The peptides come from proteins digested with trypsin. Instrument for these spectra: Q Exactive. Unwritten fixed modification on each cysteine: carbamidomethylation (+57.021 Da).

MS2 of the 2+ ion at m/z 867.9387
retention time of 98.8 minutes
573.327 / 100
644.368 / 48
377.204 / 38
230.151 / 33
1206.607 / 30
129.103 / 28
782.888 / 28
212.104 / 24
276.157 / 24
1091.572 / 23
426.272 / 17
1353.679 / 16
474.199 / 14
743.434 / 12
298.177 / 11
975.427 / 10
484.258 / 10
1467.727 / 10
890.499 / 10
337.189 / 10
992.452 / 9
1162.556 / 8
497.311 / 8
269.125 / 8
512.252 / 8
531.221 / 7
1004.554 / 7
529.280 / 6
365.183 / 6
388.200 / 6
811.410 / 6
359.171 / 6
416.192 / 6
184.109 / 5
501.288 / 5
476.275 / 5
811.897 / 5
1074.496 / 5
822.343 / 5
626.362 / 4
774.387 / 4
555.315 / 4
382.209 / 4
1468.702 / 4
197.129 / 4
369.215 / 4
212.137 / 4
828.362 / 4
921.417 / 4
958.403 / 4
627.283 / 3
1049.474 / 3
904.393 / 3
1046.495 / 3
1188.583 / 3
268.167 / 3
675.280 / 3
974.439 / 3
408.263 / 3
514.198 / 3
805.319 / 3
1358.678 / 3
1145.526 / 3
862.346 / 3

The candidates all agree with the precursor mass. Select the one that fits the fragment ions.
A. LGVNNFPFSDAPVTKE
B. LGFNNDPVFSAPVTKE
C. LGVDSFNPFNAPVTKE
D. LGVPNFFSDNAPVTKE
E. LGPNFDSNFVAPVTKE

LGPNFDSNFVAPVTKE, listed as E. For the b and y ions, the match counts are 9 for A, 9 for B, 9 for C, 9 for D and 20 for E.

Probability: 99%
Fragment ions:
int. PN-CO 184.109
int. PV 197.129
int. PN 212.104
int. TK 230.151
b3+ 268.167
int. GPN 269.125
y2+ 276.157
int. PVT 298.177
int. PNF 359.171
b4-NH3+ 365.183
int. APVT 369.215
y3+ 377.204
b4+ 382.209
int. GPNF 416.192
int. PVTK 426.272
int. PNFD 474.199
y4+ 476.275
a5+ 501.288
b5-NH3+ 512.252
b5+ 529.280
y5-H2O+ 555.315
y5+ 573.327
y6-H2O+ 626.362
b6-NH3+ 627.283
y6+ 644.368
int. PNFDSN 675.280
y7+ 743.434
y14++ 782.888
y15++ 811.410
b8-NH3+ 828.362
y8+ 890.499
b9-H2O+ 974.439
b9-NH3+ 975.427
b9+ 992.452
y9+ 1004.554
b10-NH3+ 1074.496
y10+ 1091.572
b11-NH3+ 1145.526
b11+ 1162.556
y11-H2O+ 1188.583
y11+ 1206.607
y12+ 1353.679
b13+ 1358.678
y13+ 1467.727